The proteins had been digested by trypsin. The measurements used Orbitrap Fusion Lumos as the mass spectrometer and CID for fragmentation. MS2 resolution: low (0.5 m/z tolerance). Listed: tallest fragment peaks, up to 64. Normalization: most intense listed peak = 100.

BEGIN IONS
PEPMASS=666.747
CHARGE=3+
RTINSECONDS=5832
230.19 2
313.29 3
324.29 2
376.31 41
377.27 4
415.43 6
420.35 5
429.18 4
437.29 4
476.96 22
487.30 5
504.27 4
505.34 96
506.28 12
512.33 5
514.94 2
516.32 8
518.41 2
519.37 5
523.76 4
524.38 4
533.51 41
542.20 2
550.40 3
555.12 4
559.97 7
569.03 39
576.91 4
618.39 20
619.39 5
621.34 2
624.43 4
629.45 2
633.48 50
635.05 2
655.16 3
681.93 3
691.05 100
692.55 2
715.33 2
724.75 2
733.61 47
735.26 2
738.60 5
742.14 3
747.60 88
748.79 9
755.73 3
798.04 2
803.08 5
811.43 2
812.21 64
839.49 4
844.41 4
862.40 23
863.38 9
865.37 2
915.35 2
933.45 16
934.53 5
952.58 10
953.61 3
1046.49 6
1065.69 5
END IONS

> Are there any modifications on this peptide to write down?
Yes, the following: a TMT 6/10/11-plex tag on K3 and a TMT 6/10/11-plex tag on K14.

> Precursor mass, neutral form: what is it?
1997.219 Da, obtained as 3 × (m/z − 1.00728).

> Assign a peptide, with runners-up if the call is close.
  TGK(+229.16)PLLIIAEDIEK(+229.16) (0.99)

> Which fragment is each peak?
376.31 [y1], 505.34 [y2], 618.39 [y3], 862.40 [y5], 933.45 [y6], 1046.49 [y7], 523.76 [y7^2], 742.14 [y11^2], 516.32 [b3], 839.49 [b6], 420.35 [b6^2], 952.58 [b7], 476.96 [b7^2], 1065.69 [b8], 533.51 [b8^2], 569.03 [b9^2], 633.48 [b10^2], 691.05 [b11^2], 747.60 [b12^2], 812.21 [b13^2], 487.30 [y2-H2O], 844.41 [y5-H2O], 377.27 [y1 M+1], 506.28 [y2 M+1], 619.39 [y3 M+1], 863.38 [y5 M+1], 934.53 [y6 M+1], 953.61 [b7 M+1]

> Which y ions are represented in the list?
y1, y2, y3, y5, y6, y7 and y11.